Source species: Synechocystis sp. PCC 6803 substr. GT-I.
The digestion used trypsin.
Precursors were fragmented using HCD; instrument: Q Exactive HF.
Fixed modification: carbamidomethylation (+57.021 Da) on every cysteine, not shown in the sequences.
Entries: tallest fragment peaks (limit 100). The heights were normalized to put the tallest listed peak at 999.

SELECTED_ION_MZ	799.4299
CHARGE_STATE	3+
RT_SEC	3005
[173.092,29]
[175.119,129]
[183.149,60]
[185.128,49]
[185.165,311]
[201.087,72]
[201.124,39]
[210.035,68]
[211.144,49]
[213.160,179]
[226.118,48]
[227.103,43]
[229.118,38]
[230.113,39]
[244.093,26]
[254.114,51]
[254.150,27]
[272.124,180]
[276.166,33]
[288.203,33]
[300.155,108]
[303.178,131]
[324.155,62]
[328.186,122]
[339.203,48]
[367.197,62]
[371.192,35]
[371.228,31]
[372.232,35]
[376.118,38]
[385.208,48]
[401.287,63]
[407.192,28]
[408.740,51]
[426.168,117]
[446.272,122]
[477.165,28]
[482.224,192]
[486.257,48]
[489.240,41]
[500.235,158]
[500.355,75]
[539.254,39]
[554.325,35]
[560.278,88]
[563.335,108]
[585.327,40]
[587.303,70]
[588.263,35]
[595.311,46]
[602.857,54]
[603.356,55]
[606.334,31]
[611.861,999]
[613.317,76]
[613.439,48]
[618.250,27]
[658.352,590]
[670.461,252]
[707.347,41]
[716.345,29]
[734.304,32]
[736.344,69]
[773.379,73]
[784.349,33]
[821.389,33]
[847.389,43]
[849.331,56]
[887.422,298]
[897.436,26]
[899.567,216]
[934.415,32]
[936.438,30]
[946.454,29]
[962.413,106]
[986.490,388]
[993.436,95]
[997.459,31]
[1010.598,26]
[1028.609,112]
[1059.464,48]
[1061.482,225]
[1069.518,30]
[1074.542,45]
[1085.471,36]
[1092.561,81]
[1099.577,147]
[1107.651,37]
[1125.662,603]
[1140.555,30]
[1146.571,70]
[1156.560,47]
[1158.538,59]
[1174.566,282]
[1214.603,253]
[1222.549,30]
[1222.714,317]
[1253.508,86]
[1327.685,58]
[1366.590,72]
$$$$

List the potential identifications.
1) IVDMETKEDLPPETQGLVLIR 0.99

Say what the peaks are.
175.12 [y(1)]; 288.20 [y(2)]; 401.29 [y(3)]; 500.36 [y(4)]; 613.44 [y(5)]; 670.46 [y(6)]; 899.57 [y(8)]; 1028.61 [y(9)]; 1125.66 [y(10)]; 563.34 [y(10)^2]; 1222.71 [y(11)]; 611.86 [y(11)^2]; 1092.56 [y(19)^2]; 213.16 [b(2)]; 328.19 [b(3)]; 588.26 [b(5)]; 946.45 [b(8)]; 1061.48 [b(9)]; 1174.57 [b(10)]; 1010.60 [y(9)-H2O]; 1107.65 [y(10)-H2O]; 554.33 [y(10)-H2O^2]; 602.86 [y(11)-H2O^2]; 1156.56 [b(10)-H2O]; 185.17 [a(2)]; 560.28 [a(5)]; 1146.57 [a(10)]; 183.15 [int LP-CO]; 201.12 [int DL-CO]; 211.14 [int LP]; 227.10 [int PE]; 229.12 [int DL]; 230.11 [int TQ]; 324.16 [int PPE]; 376.12 [int DME]; 477.17 [int DMET]; 486.26 [int KEDL]; 603.36 [y(11)-H2O^2 isotope]

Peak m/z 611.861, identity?
The peak at m/z 611.861 is assigned to y(11)^2, which represents the last 11 residues (PPETQGLVLIR), charge 2+.

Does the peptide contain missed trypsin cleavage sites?
1 in total, after K7.

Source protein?
Long-chain-fatty-acid CoA ligase (slr1609, P73004), residues 483 to 503.

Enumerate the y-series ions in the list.
y1, y2, y3, y4, y5, y6, y8, y9, y10, y11 and y19.